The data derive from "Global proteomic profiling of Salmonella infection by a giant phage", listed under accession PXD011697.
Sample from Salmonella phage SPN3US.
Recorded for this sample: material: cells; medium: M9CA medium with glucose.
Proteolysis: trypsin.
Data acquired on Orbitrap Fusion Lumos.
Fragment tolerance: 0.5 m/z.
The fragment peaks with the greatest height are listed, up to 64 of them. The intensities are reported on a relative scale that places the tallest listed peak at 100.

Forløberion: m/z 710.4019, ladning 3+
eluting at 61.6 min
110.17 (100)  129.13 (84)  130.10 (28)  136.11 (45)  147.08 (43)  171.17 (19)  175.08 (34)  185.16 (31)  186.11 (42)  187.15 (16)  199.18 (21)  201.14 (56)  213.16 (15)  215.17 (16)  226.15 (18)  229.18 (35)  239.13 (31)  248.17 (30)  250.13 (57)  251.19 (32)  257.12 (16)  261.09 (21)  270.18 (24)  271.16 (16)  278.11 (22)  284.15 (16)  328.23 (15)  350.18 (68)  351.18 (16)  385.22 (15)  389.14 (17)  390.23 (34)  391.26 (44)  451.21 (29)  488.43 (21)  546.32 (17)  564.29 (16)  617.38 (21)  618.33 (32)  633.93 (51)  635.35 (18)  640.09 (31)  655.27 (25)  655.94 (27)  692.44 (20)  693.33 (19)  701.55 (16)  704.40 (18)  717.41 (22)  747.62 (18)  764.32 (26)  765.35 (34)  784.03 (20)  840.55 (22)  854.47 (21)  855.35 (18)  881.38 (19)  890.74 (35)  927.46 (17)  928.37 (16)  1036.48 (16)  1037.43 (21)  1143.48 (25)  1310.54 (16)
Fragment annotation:
* 147.08 = y1 +K
* 248.17 = y2 +T
* 390.23 = y4 +AA
* 618.33 = y6 +ID
* 717.41 = y7 +V
* 854.47 = y8 +H
* 655.27 = y12(2+)
* 890.74 = y17(2+)
* 640.09 = y18(3+) +H
* 213.16 = b2 +VL
* 350.18 = b3 +H
* 451.21 = b4 +T
* 226.15 = b4(2+)
* 564.29 = b5 +L
* 635.35 = b6 +A
* 692.44 = b7 +G
* 129.13 = y1-H2O
* 546.32 = b5-H2O
* 617.38 = b6-H2O
* 185.16 = a2
* 747.62 = b14-H2O(2+) or y14(2+)
* 704.40 = parent-H2O(3+)
* 110.17 = Imm-H
* 351.18 = b3+i
Assignment: VLHTLAGKPMVQHVIDAATK - near certain, 99%
Chemical formula: C95H161N27O26S
Calculated mass: 2128.1827 Da
Precursor error: +0.6 ppm
Share of listed intensity explained: 43%
Bond coverage: 13 of 19
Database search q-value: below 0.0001
Precursor neutral mass: 2128.184 Da
Residues whose order the peaks leave open: V1-L2, P9-Q12, I15-D16